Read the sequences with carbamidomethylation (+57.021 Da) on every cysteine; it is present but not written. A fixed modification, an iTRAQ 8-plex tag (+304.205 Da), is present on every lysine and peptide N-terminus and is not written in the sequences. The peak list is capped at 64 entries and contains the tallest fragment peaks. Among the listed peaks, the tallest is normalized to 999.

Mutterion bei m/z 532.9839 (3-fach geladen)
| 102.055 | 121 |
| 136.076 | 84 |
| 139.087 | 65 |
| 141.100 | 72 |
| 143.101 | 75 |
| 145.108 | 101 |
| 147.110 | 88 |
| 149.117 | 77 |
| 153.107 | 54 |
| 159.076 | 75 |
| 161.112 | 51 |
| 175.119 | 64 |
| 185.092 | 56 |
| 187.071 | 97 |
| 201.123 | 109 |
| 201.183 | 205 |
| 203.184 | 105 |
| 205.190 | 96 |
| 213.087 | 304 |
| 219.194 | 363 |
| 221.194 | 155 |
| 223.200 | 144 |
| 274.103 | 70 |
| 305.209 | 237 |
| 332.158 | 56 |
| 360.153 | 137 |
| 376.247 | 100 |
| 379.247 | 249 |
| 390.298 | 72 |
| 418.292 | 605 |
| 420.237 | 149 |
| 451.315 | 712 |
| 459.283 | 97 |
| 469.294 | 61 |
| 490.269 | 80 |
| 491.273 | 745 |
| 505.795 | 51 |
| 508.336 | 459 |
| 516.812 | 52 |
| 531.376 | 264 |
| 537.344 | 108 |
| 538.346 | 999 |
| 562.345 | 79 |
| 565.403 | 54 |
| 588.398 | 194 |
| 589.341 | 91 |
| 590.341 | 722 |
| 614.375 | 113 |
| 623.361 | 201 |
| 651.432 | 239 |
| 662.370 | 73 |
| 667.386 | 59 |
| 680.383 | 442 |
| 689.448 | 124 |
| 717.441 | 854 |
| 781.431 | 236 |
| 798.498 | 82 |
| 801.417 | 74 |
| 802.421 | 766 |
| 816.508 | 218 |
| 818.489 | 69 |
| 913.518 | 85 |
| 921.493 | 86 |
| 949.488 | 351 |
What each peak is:
m/z 102.055: imm(E)
m/z 274.103: TGD internal
m/z 305.209: whole tag
m/z 390.298: a1+
m/z 418.292: b1+
m/z 451.315: y1+
m/z 508.336: y2+
m/z 531.376: b2+
m/z 588.398: b3+
m/z 623.361: y3+
m/z 662.370: y4-H2O+
m/z 680.383: y4+
m/z 689.448: a4+
m/z 717.441: b4+
m/z 781.431: y5+
m/z 798.498: b5-H2O+
m/z 816.508: b5+
What it could be:
- ILGEVTGDGK [99%]
Modified residues: only the fixed ones | Molecular formula: C56[13C]14H121N17[15N]2O22 | Theoretical neutral mass: 1595.9344 Da | Bonds covered: 9 of 9 | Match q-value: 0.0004 | Protein match: phosphoribosylformylglycinamidine synthase (PHATRDRAFT_17772, B7FQE5) | Position in protein: 592-601 | Species: Phaeodactylum tricornutum | Neutral mass: 1595.930 Da

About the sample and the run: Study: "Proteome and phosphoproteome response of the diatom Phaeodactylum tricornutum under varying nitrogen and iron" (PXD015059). Sample from Phaeodactylum tricornutum. Sample conditions: material: cells. Enzyme used for proteolysis: trypsin. Spectra from LTQ Orbitrap Velos.